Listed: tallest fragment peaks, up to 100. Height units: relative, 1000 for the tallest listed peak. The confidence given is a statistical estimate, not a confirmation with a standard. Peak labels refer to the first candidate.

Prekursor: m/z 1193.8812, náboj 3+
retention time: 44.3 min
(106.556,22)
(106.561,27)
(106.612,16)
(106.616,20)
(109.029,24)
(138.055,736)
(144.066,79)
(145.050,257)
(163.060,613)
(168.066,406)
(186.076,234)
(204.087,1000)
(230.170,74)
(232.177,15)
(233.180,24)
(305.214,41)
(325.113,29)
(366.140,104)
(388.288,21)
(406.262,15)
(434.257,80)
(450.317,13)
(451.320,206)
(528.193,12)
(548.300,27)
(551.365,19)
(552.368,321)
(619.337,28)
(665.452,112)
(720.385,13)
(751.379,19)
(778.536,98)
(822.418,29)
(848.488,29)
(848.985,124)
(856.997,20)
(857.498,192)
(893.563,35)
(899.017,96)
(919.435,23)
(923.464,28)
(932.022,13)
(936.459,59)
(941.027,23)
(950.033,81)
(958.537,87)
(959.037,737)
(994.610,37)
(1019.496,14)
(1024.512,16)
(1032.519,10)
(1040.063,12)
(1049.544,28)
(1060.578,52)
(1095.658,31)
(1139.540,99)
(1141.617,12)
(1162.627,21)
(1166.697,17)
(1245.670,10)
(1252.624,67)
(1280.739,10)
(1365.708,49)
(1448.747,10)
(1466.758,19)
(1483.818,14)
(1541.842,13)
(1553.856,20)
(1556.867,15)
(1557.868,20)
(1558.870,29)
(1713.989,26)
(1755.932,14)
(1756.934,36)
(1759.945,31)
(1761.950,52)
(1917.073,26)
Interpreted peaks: 204.087: HexNAc oxonium; 959.037: Y1 2+; 138.055: HexNAc fragment oxonium; 168.066: HexNAc-2H2O oxonium; 552.368: y2; 186.076: HexNAc-H2O oxonium; 451.320: y1; 857.498: Y0 2+; 665.452: y3; 366.140: HexHexNAc oxonium; 778.536: y4; 434.257: b1; 144.066: HexNAc fragment oxonium; 936.459: b6; 1060.578: Y2 2+; 305.214: whole tag; 994.610: y6; 893.563: y5; 1095.658: y7; 619.337: b3; 1049.544: b7; 548.300: b2; 1713.989: Y0; 1917.073: Y1; 919.435: b6-NH3; 1162.627: b8; 1166.697: y8; 406.262: a1; 720.385: b4; 528.193: Hex2HexNAc oxonium; 1032.519: b7-NH3; 1245.670: b9-H2O; 1280.739: y9
Shortlist:
1) [TMTpro]-EN[Glycan:HexNAc2Hex9]ATTDLLTK[TMTpro] via the M+1 peak (90%)
Monoisotopic mass: 3577.6147 Da; Explained intensity: 68%; From protein: Progranulin (GRN, P28799); Position in protein: 264-273; Neutral mass: 3578.622 Da (M+1 peak); Order taken from the database: none

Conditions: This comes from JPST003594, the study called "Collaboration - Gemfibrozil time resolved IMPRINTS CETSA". Taxonomy: Homo sapiens. Time-resolved IMPRINTS-CETSA (thermal shift proteomics) study of PC3 prostate cancer cells treated with 1 mM gemfibrozil, to find proteins whose thermal stability changes over time after treatment. DMSO control and four treatment times (30 min, 2 h, 6 h, 12 h) in three biological replicates were TMT16-multiplexed per heating temperature and fractionated before LC-MS. Experimental condition: strain: PC3; fraction: 7. Digestion: trypsin. The spectra come from Q Exactive, and fragmentation was by HCD.